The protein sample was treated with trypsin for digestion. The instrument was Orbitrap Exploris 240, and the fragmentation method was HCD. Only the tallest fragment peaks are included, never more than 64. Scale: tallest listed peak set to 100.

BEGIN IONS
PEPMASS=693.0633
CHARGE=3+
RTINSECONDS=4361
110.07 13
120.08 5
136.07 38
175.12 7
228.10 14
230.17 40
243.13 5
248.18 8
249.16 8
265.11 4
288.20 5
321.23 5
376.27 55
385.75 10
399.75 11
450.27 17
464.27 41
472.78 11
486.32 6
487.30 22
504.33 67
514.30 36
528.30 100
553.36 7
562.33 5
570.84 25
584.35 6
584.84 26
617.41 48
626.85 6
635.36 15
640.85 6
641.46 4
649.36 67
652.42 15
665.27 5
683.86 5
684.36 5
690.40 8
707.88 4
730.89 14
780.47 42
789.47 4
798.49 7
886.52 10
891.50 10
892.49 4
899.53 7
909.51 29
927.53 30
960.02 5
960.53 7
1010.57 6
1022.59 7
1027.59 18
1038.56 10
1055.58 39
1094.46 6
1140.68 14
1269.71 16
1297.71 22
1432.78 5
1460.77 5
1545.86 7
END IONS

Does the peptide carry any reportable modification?
Yes, as follows: a TMT 6/10/11-plex tag on the N-terminus and a TMT 6/10/11-plex tag on K13.

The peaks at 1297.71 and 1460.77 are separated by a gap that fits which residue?
That is a gap of 163.06, so it matches tyrosine (Y) (residue mass 163.06).

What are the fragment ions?
376.27 -> y1 +K(tmt); 504.33 -> y2 +Q; 617.41 -> y3 +L; 780.47 -> y4 +Y; 909.51 -> y5 +E; 1022.59 -> y6 +I; 798.49 -> b5; 399.75 -> b5++; 927.53 -> b6 +E; 464.27 -> b6++; 1055.58 -> b7 +Q; 528.30 -> b7++; 584.84 -> b8++ +I; 1297.71 -> b9 +E; 649.36 -> b9++; 1460.77 -> b10 +Y; 730.89 -> b10++; 486.32 -> y2-H2O; 487.30 -> y2-NH3; 891.50 -> y5-H2O; 892.49 -> y5-NH3; 553.36 -> b3-NH3; 652.42 -> b4-NH3; 1038.56 -> b7-NH3; 640.85 -> b9-NH3++; 899.53 -> a6; 1027.59 -> a7; 1269.71 -> a9; 1432.78 -> a10; 243.13 -> internal-IE; 136.07 -> immonium Y; 230.17 -> whole tag

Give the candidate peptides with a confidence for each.
(tmt)-IRAVEEQIEYLQK(tmt) [0.99]

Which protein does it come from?
E3 ubiquitin-protein ligase BRE1A (Rnf20, Q5DTM8), residues 702 to 714.

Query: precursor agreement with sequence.
A theoretical m/z of 693.0734 puts the error at -14.6 ppm.

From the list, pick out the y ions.
y1, y2, y3, y4, y5 and y6.